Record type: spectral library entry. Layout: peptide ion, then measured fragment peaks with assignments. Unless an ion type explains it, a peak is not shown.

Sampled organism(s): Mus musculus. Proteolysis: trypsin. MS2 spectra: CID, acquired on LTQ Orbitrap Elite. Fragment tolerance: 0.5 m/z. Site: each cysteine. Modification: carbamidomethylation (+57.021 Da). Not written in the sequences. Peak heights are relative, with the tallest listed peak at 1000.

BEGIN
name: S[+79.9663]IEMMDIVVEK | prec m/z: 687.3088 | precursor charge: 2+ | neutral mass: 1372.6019
375.09 <31>(y3)  409.87 <31>(b3)  443.12 <25>(b4-H3PO4)  474.26 <31>(y4)  574.19 <67>(b5-H3PO4)  638.39 <1000>(precursor-H3PO4(2+))  672.27 <32>(b5)  673.22 <13>(b5 isotope)
702.37 <61>(y6)  703.40 <15>(y6 isotope)  802.31 <17>(b7-H3PO4)  833.33 <54>(y7)  834.42 <27>(y7 isotope)  901.37 <31>(b8-H3PO4)  902.42 <14>(b8-H3PO4 isotope)  964.37 <45>(y8)
965.33 <29>(y8 isotope)  1000.34 <14>(b9-H3PO4)  1093.31 <42>(y9)  1094.45 <15>(y9 isotope)
END
Probability: 0.99

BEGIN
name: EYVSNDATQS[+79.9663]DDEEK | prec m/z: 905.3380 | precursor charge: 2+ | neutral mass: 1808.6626
293.00 <53>(b2)  374.04 <69>(b3-H2O)  391.97 <56>(b3)  520.15 <85>(y4)  635.33 <88>(y5)  660.92 <82>(y12-H3PO4(2+))  690.20 <163>(b6-H2O)  704.29 <80>(y6-H3PO4)
708.18 <77>(b6)  709.87 <566>(y12(2+))  759.41 <424>(y13(2+))  761.27 <126>(b7-H2O)  779.25 <75>(b7)  802.15 <407>(y6)  803.26 <108>(y6 isotope)  832.18 <83>(y7-H3PO4)
856.16 <1000>(precursor-H3PO4(2+))  862.32 <119>(b8-H2O)  913.27 <99>(y7-NH3)  933.31 <98>(y8-H3PO4)  990.35 <61>(b9-H2O)  1004.35 <56>(y9-H3PO4)  1008.38 <96>(b9)  1031.26 <404>(y8)
1032.34 <136>(y8 isotope)  1102.32 <221>(y9)  1103.32 <108>(y9 isotope)  1217.30 <239>(y10)  1218.33 <131>(y10 isotope)  1320.51 <69>(y12-H3PO4)  1331.38 <105>(y11)  1332.37 <54>(y11 isotope)
1401.36 <58>(y12-NH3)  1418.42 <342>(y12)  1419.38 <184>(y12 isotope)
END
Probability: 0.99